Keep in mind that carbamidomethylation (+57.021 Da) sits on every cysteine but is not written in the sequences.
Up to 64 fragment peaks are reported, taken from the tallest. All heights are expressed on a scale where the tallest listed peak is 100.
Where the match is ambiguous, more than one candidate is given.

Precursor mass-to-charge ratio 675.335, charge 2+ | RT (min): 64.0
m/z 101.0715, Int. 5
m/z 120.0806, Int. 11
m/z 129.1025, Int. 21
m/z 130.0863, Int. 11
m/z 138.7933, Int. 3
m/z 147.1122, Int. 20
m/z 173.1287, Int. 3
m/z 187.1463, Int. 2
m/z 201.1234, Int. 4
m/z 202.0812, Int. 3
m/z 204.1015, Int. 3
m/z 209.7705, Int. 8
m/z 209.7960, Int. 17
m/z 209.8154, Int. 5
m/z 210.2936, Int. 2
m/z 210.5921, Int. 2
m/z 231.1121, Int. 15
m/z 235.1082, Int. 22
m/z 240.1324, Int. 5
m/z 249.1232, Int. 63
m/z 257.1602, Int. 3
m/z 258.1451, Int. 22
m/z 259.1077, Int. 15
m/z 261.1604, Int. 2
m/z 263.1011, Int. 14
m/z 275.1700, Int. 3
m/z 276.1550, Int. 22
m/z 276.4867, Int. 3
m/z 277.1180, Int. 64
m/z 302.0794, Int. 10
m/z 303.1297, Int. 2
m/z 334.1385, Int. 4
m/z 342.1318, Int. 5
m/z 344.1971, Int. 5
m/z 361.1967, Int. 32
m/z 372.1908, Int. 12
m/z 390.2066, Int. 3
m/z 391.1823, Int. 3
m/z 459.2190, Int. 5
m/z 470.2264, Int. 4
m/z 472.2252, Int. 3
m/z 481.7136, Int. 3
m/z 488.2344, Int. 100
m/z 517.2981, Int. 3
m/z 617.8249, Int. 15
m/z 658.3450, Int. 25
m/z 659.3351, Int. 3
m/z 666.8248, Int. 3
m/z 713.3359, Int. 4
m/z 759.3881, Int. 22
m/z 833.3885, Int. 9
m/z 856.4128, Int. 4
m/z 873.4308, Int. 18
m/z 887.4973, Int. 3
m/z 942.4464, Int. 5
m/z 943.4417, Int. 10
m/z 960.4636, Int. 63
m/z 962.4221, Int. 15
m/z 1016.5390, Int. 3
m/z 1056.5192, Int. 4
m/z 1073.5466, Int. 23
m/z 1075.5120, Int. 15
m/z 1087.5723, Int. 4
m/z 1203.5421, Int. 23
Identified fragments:
mz,ion
147.1122,y1
276.1550,y2
391.1823,y3
488.2344,y4
658.3450,y6
759.3881,y7
873.4308,y8
960.4636,y9
1073.5466,y10
277.1180,b2
390.2066,b3
1203.5421,b11
129.1025,y1-H2O
130.0863,y1-NH3
258.1451,y2-H2O
470.2264,y4-H2O
943.4417,y9-NH3
472.2252,y9-NH3^2+
259.1077,b2-H2O
372.1908,b3-H2O
459.2190,b4-H2O
249.1232,a2
666.8248,p-NH3^2+
173.1287,IS-CO internal
201.1234,IS internal
202.0812,SN internal
261.1604,FI internal
303.1297,SNT internal
342.1318,PDE internal
120.0806,immonium F
Candidate sequences:
1) EFISNTGLPDEK: 99%
PTMs: none; Molecular formula: C59H92N14O22; Monoisotopic mass: 1348.6511 Da; Explained intensity: 70%; Bond coverage: 9 of 11; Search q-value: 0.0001; Precursor neutral mass: 1348.655 Da

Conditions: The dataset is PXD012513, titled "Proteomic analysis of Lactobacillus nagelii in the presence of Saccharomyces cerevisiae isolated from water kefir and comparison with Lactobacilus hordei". Recorded for this sample: organism: Liquorilactobacillus hordei; strain: TMW 1.1822; material: whole culture cells; treatment: none (single culture); time: 10 hour; medium: water kefir medium. Enzyme used for proteolysis: trypsin. Peptides were fragmented with HCD and the spectra were recorded on Q Exactive HF.